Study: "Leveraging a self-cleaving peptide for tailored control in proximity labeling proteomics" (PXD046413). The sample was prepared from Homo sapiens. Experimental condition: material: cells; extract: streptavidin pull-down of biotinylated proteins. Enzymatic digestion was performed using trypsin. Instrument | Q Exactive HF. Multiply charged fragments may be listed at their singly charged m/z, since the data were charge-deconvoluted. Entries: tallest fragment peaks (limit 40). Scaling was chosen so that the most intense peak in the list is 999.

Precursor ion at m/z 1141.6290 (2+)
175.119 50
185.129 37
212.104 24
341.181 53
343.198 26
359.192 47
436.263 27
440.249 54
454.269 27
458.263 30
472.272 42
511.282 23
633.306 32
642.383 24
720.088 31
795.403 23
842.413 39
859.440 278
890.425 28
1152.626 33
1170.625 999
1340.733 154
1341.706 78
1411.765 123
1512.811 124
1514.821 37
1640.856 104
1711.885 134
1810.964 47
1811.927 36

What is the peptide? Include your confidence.
IASSIVAQTAGIPTLPWSGSGLR (0.99)

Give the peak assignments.
175.119 is y1, 859.440 is y8, 1170.625 is y11, 1340.733 is y13, 1411.765 is y14, 1512.811 is y15, 1640.856 is y16, 1711.885 is y17, 1810.964 is y18, 185.129 is b2, 359.192 is b4, 472.272 is b5, 642.383 is b7, 842.413 is y8-17, 1152.626 is y11-18, 341.181 is b4-18, 454.269 is b5-18, 343.198 is int TAGI

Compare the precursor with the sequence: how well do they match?
Error in ppm: +0.2 (calculated m/z 1141.6288).

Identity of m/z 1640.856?
At m/z 1640.856: y16, corresponding to the last 16 residues (QTAGIPTLPWSGSGLR), charge 1+.